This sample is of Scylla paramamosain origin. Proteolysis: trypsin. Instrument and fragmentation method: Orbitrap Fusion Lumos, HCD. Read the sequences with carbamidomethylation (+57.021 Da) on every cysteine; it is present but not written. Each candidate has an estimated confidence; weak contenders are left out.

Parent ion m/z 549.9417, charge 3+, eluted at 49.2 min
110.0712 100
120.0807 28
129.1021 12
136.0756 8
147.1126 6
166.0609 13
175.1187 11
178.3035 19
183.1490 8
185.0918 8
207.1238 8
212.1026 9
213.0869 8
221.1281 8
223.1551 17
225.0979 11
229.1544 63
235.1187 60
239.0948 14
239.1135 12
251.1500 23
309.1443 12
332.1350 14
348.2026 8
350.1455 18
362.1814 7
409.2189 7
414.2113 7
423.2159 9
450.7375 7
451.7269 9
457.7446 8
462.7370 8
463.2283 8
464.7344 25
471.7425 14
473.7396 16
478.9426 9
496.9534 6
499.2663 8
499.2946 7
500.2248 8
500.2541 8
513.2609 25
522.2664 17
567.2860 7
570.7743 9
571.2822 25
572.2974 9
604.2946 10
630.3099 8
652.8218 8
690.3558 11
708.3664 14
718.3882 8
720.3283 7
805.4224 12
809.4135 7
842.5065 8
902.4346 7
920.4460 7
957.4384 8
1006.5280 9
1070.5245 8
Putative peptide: DPHLEQLSHTFNPL
Confidence: very likely, 85%
Bond coverage: 6 of 13 | Taxon: Scylla paramamosain | Measured neutral mass: 1646.803 Da
Fragment assignments: 110.0712 imm(H) | 229.1544 y2 | 120.0807 imm(F) | 350.1455 b3 | 332.1350 b3-18 | 570.7743 b10-18^2+ | 213.0869 b2 | 500.2248 int HTFN | 718.3882 int PHLEQL | 185.0918 a2 | 463.2283 b4 | 348.2026 int PHL | 920.4460 b8 | 902.4346 b8-18 | 720.3283 b6